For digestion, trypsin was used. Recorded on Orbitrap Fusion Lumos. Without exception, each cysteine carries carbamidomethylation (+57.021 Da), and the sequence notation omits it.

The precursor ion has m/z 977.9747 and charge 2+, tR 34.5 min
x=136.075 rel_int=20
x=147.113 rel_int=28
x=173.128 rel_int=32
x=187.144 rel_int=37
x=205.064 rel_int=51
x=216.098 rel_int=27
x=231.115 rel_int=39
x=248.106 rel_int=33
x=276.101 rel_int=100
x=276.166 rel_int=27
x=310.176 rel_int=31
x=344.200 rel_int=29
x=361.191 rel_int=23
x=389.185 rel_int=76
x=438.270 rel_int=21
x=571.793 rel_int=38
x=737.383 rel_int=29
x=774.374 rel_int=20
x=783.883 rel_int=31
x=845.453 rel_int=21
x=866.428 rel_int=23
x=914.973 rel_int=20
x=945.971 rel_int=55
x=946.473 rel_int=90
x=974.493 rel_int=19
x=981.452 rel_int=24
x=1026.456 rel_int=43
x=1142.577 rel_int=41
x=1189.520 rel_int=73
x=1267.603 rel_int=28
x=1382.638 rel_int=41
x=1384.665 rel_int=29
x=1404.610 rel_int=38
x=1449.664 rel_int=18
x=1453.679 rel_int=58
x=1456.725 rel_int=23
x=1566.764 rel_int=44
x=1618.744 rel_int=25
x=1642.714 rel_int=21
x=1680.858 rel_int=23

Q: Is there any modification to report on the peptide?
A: Yes. Modification list: oxidation on M1.

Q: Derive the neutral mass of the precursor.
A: From (m/z − 1.00728) × 2 we get 1953.935 Da.

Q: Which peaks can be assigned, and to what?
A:
- 136.075: imm(Y)
- 147.113: y1
- 205.064: b2
- 248.106: a3
- 276.101: b3
- 310.176: y2
- 361.191: a4
- 389.185: b4
- 438.270: b5-CH4SO
- 737.383: y6
- 783.883: y14 2+
- 945.971: parent-CH4SO 2+
- 946.473: parent-CH4SO 2+ iso1
- 974.493: b10
- 981.452: y8
- 1382.638: y12
- 1453.679: y13
- 1566.764: y14

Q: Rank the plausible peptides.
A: M[Oxidation]GAILADASKEDAENLYK
Assignment confidence: 99%

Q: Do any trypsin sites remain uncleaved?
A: 1 missed, following K10.

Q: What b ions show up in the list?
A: b2, b3, b4 and b10.